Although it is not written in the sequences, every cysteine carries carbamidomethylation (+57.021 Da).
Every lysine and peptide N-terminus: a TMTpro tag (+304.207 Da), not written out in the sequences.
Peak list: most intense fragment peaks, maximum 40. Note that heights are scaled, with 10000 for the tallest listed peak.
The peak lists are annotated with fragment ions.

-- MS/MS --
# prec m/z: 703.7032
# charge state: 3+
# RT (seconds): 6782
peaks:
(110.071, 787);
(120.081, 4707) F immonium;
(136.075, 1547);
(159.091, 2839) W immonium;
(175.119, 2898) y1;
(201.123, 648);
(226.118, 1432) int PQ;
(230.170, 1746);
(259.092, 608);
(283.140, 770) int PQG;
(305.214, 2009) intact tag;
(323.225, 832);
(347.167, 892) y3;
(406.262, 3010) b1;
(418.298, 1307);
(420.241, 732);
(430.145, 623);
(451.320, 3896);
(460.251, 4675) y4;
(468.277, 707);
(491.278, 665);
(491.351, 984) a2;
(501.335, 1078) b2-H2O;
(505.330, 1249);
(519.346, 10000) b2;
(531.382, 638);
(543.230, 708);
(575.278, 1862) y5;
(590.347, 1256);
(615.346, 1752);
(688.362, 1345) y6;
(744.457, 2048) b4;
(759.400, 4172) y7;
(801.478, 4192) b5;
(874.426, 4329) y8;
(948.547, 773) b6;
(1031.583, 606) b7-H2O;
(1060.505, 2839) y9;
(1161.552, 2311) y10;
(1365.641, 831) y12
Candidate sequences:
- TLPQGFTWDALDLGDR [0.99]
Precursor error: +0.7 ppm | Explained intensity: 75% | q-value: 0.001 | From protein: Glycylpeptide N-tetradecanoyltransferase 1 (Nmt1, O70310) | Species: Mus musculus

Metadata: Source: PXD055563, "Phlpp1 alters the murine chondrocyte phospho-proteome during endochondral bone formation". Source species: Mus musculus. The sample: material: chondrocytes; extract: total protein (unenriched); fraction: 07. The proteins underwent trypsin digestion. The mass spectrometer used for acquisition was Orbitrap Fusion Lumos.